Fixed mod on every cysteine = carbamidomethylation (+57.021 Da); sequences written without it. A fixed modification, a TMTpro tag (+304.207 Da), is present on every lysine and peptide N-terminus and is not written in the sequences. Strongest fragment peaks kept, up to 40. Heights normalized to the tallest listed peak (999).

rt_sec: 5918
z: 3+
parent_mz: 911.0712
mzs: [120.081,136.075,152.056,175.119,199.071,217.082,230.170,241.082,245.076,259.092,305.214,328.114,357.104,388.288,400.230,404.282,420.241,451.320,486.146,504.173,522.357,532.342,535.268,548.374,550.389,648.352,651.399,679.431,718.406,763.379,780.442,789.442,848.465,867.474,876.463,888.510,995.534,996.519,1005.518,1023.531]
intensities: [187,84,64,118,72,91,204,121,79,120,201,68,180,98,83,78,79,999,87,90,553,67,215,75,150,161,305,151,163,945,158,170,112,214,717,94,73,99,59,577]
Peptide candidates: {"DDIDLFGS[Phospho]DDEEESEEAK": "very strong"}
PTMs: phosphorylation on S8; Elemental formula: C99[13C]14H174N21[15N]4O50P; Precursor mass error: -0.5 ppm; Intensity explained: 75%; Bond coverage: 12 of 17; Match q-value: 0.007; Precursor neutral mass: 2730.192 Da; Specificity: one end was not made by the enzyme
Annotated peaks:
451.32  y1+
522.36  y2+
651.40  y3+
780.44  y4+
867.47  y5+
996.52  y6+
420.24  b1+
535.27  b2+
648.35  b3+
763.38  b4+
876.46  b5+
1023.53  b6+
1005.52  b6-H2O+
848.47  a5+
995.53  a6+
199.07  int(ES-H2O)
217.08  int(ES)
241.08  int(EE-H2O)
245.08  int(DE)
259.09  int(EE)
120.08  imm. F
305.21  intact tag

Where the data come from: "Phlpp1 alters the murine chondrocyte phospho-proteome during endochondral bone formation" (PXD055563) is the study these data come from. The sample is from Mus musculus. Sample details: material: chondrocytes; extract: phosphopeptide enriched (Fe-NTA); fraction: 05. The protease used was trypsin. Instrument of acquisition: Orbitrap Fusion Lumos.